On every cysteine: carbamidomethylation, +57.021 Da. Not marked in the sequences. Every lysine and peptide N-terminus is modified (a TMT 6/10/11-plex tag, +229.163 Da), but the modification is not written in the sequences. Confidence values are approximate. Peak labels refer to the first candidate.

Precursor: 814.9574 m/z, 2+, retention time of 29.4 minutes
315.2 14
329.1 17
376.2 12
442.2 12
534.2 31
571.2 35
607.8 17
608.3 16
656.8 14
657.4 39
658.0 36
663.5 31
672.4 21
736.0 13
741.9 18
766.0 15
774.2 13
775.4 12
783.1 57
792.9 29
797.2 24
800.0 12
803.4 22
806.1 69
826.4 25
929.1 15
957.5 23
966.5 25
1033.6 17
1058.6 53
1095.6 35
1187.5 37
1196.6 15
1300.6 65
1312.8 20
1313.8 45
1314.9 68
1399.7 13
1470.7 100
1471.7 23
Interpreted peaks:
* 329.1 = b1
* 376.2 = y1
* 442.2 = b2
* 534.2 = y3
* 571.2 = b3
* 663.5 = y4
* 672.4 = b4
* 803.4 = b5
* 806.1 = parent-H2O 2+
* 826.4 = y5
* 957.5 = y6
* 966.5 = b6
* 1058.6 = y7
* 1095.6 = b7
* 1187.5 = y8
* 1196.6 = b8
* 1300.6 = y9
Peptide matches: {"VIETMYETGK": "secure"}
PTMs: only the fixed ones | Molecular formula: C67[13C]8H123N13[15N]2O22S | Precursor mass error: +6.5 ppm | Explained intensity: 46% | Bond coverage: 9 of 9 | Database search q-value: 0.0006 | Observed mass: 1627.900 Da

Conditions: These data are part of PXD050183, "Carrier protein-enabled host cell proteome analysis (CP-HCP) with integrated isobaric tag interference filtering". Species sampled: Escherichia coli. Conditions of this sample: strain: DH5-alpha; material: cell lysate digest; medium: LB broth. Enzymatic digestion was performed using trypsin. Fragmentation: CID; instrument: Orbitrap Fusion. Fragments were measured at unit resolution, so match them within 0.5 m/z.